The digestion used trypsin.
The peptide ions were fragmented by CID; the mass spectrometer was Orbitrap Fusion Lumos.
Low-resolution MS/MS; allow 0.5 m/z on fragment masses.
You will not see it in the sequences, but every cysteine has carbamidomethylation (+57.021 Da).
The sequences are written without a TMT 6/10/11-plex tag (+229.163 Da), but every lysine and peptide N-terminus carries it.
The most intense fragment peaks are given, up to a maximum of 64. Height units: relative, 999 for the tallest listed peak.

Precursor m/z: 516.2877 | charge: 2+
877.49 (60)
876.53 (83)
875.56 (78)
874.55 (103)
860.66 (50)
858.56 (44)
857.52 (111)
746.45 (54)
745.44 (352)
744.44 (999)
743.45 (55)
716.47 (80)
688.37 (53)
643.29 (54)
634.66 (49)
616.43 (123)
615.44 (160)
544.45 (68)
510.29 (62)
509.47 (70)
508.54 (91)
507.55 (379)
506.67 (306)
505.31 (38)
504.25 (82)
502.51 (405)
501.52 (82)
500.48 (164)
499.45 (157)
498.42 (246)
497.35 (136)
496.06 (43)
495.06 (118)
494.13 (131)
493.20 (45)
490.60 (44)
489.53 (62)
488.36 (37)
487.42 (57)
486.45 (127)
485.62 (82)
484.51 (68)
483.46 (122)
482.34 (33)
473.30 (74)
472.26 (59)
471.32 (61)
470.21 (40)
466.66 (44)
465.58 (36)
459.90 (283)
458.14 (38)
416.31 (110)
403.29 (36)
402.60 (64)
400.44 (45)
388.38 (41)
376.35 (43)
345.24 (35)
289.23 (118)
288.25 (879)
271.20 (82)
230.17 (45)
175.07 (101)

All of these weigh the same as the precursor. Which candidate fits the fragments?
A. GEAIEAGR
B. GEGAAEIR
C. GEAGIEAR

Choice B (GEGAAEIR).

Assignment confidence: very high, 99%
Fragment annotation: 175.07 is y1+, 288.25 is y2+, 616.43 is y6+, 745.44 is y7+, 416.31 is b2+, 473.30 is b3+, 544.45 is b4+, 615.44 is b5+, 744.44 is b6+, 857.52 is b7+, 471.32 is y4-NH3+, 388.38 is a2+, 716.47 is a6+, 271.20 is y2-NH3+ or y5-H2O++, 507.55 is parent-H2O++, 746.45 is y7+ M+1, 858.56 is b7+ M+1